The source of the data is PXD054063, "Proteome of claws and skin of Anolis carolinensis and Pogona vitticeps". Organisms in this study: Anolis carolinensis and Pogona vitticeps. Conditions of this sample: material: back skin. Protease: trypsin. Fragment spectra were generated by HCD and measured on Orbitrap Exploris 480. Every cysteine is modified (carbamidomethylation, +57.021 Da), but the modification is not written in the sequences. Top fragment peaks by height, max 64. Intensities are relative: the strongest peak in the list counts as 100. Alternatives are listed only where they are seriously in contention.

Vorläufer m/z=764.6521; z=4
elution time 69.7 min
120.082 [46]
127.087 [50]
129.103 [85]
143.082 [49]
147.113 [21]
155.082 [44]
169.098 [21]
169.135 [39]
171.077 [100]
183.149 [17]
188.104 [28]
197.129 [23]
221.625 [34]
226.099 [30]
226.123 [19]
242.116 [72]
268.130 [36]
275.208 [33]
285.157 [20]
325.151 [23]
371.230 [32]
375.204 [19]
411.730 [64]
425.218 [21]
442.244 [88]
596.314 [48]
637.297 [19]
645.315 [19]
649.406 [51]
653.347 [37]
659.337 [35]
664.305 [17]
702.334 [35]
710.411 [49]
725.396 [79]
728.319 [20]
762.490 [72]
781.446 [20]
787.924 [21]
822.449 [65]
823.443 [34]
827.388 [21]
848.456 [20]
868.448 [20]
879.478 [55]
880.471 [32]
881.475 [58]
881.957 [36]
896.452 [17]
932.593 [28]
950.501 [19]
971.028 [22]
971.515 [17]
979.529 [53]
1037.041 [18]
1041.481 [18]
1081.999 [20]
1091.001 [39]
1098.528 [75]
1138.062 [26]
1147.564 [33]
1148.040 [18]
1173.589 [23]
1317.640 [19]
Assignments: 147.113 -> y1, 275.208 -> y2, 649.406 -> y5, 762.490 -> y6, 932.593 -> y8, 881.475 -> y16++, 979.529 -> y18++, 653.347 -> y18+++, 1037.041 -> y19++, 1138.062 -> y21++, 1173.589 -> y22++, 371.230 -> b3, 710.411 -> b6, 781.446 -> b7, 1098.528 -> b10, 1091.001 -> b21++, 1147.564 -> b22++, 129.103 -> y1-H2O, 1081.999 -> b21-H2O++, 285.157 -> internal NGL, 375.204 -> internal INF, 425.218 -> internal VTSH, 637.297 -> internal PVTSHD, 120.082 -> immonium F
Proposed sequence: KIEPELASDDPVTSHDSSTNGLINFIKK (0.90)
Modified residues: none; Cleavages seen: 12 of 27; Protein match: Glucose-6-phosphate isomerase (GPI, A0ABM5EUY0); Location: 523-550; Species: Pogona vitticeps; Measured neutral mass: 3054.579 Da; Order not fixed by the main ion series: K1-E3, P4-L6, S8-D9, P11-V12, T13-N20, N24-I26